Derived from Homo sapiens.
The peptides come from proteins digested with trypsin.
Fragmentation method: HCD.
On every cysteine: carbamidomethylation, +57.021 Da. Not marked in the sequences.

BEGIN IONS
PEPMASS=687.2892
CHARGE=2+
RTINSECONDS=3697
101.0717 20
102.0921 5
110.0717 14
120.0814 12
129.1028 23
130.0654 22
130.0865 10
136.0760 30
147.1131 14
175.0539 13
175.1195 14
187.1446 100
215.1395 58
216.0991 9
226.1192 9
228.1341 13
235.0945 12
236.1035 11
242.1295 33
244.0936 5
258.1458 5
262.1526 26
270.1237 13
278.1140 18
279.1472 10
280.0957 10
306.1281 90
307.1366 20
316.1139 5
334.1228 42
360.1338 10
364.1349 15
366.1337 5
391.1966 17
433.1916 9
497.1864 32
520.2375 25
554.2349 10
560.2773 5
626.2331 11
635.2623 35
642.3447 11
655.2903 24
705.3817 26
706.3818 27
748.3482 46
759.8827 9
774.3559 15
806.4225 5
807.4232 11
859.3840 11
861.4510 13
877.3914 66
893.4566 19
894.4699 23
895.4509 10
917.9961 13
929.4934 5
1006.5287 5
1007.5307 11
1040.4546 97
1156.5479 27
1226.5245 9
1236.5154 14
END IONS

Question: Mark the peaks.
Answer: y_1 +R = 175.1195; y_2 +S = 262.1526; y_3 +E = 391.1966; y_4 +E = 520.2375; y_5 +D = 635.2623; y_6 +L = 748.3482; y_7 +E = 877.3914; y_8 +Y = 1040.4546; y_9 +W = 1226.5245; b_2 +M[Oxidation]W = 334.1228; b_3 +Y = 497.1864; b_4 +E = 626.2331; y_7-H2O = 859.3840; b_2-CH4SO = 270.1237; b_2-H2O = 316.1139; b_3-CH4SO = 433.1916; a_2 = 306.1281; precursor-CH4SO++ = 655.2903; immonium Y = 136.0760

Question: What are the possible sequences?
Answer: M[Oxidation]WYELDEESR - almost certain

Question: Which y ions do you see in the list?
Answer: y1, y2, y3, y4, y5, y6, y7, y8 and y9.

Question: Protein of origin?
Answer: DNA-directed RNA polymerase I subunit RPA1 (POLR1A, O95602), residues 1123 to 1132.

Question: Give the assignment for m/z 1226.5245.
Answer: The peak at m/z 1226.5245 is assigned to y_9, which represents the last 9 residues (WYELDEESR), charge 1+.